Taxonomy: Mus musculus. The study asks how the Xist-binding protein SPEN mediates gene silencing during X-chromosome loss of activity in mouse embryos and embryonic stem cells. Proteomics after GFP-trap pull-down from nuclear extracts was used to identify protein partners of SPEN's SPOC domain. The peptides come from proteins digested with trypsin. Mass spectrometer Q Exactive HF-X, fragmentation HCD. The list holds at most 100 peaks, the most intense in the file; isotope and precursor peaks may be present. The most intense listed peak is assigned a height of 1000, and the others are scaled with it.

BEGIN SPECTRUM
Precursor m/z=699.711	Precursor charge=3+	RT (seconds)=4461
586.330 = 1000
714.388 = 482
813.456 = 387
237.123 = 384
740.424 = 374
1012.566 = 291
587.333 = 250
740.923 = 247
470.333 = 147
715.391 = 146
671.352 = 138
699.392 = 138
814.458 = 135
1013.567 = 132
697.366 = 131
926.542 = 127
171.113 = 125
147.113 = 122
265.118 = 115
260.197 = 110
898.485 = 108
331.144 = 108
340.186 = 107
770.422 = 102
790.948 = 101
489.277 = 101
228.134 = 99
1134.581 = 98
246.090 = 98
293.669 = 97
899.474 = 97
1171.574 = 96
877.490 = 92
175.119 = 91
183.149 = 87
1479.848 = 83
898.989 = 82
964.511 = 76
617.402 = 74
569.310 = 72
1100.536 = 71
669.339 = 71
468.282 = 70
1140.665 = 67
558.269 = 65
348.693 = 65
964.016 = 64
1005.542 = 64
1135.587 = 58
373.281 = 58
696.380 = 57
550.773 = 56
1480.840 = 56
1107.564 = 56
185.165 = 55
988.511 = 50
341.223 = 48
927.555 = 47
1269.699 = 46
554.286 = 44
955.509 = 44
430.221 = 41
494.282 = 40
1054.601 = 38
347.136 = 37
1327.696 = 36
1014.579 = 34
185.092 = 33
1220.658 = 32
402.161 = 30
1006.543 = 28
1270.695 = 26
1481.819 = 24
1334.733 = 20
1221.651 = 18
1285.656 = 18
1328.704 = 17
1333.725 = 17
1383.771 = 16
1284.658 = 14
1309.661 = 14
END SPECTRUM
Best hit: GIMNTTPLEKPENLADILK
Conf.: very high
Theoretical neutral mass: 2096.1187 Da
Share of listed intensity explained: 28%
Backbone bonds with an ion: 10 of 18
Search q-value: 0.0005
Protein: Protein TASOR (Tasor, Q69ZR9)
Residues: 503-521
Protein's organism: Mus musculus
Order not fixed by the main ion series: G1-I2, N4-T5, P7-L8, P11-D16
Peaks accounted for: 147.113 -> y1+ +K, 260.197 -> y2+ +L, 373.281 -> y3+ +I, 1012.566 -> y9+, 1140.665 -> y10+ +K, 1269.699 -> y11+ +E, 1479.848 -> y13+ +PL, 740.424 -> y13++, 790.948 -> y14++ +T, 898.485 -> y16++ +NT, 964.016 -> y17++ +M, 171.113 -> b2+ +GI, 340.186 -> int PLE, 347.136 -> int MNT, 468.282 -> int PLEK, 740.923 -> y13++ iso1, 898.989 -> y16++ iso1, 964.511 -> y17++ iso1, 1013.567 -> y9+ iso1, 1270.695 -> y11+ iso1, 1480.840 -> y13+ iso1